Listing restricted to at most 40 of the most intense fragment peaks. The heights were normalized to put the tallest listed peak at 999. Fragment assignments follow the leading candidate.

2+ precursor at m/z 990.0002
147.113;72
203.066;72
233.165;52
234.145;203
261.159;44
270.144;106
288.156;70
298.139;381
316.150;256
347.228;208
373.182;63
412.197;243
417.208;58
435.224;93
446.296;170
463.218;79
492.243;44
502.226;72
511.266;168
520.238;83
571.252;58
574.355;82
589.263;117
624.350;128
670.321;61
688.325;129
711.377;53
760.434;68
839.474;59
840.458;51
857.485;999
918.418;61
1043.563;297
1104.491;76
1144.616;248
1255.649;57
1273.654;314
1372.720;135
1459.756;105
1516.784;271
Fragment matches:
147.113,y1
234.145,y2
347.228,y3
446.296,y4
574.355,y5
760.434,y6
857.485,y7
1043.563,y8
1144.616,y9
1273.654,y10
1372.720,y11
1459.756,y12
1516.784,y13
203.066,b2
316.150,b3
463.218,b4
520.238,b5
839.474,y7-H2O
840.458,y7-NH3
1255.649,y10-H2O
298.139,b3-H2O
502.226,b5-H2O
589.263,b6-H2O
688.325,b7-H2O
918.418,b9-H2O
1104.491,b10-H2O
288.156,a3
435.224,a4
492.243,a5
233.165,internal-LF-CO
261.159,internal-LF
412.197,internal-PWQ
511.266,internal-PWQV
624.350,internal-PWQVL
711.377,internal-PWQVLS
Ranking: {"N[+0.9840]SLFGSVETWPWQVLSK": "99%"}
Formula: C93H135N21O27
Calculated monoisotopic mass: 1977.9836 Da
Precursor error: +1.1 ppm
Bonds covered: 15 of 16
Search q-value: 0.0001

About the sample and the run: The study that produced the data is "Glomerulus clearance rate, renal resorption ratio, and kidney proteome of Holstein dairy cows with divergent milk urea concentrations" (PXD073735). The sample comes from Bos taurus. Sample conditions: strain: German Holstein; material: kidney cortex and medulla; medium: total mixed ration, 15% crude protein. Digest: trypsin. The data come from Q Exactive HF.